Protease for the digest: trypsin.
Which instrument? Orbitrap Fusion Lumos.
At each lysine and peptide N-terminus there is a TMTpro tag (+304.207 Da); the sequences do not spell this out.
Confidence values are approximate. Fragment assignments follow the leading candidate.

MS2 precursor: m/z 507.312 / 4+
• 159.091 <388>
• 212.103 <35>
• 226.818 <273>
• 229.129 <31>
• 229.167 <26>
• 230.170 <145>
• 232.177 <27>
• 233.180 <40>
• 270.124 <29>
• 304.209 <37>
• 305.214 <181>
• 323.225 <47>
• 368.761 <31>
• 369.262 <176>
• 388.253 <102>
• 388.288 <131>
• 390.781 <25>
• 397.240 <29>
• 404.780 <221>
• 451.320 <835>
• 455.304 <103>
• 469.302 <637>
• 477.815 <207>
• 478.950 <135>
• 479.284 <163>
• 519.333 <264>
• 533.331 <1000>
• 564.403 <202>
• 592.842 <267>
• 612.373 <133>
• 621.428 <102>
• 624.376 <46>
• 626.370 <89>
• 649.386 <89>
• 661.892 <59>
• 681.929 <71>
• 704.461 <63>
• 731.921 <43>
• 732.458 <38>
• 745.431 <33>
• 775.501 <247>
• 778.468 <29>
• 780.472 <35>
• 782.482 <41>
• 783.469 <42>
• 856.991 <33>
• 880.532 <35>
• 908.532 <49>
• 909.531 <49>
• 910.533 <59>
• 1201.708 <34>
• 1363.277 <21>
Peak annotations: imm W at 159.091; internal-AT[Dehydrated]G at 212.103; cleaved tag at 305.214; b(1)++ at 369.262; y(5)++ at 388.253; b(2)++ at 404.780; y(1) at 451.320; b(3)++ at 469.302; b(4)++ at 533.331; y(2) at 564.403; y(3) at 621.428; b(5)++ at 626.370; b(6)++ at 661.892; y(4) at 704.461; b(8)++ at 731.921; y(5) at 775.501
Putative peptide: KAEQWAT[Dehydrated]GLK
Confidence in the match: probable
Other candidates: none found
Molecular formula: C75[13C]21H155N17[15N]6O23; Theoretical neutral mass: 2025.2193 Da; Share of listed intensity explained: 61%; Order not shown by the fragments: none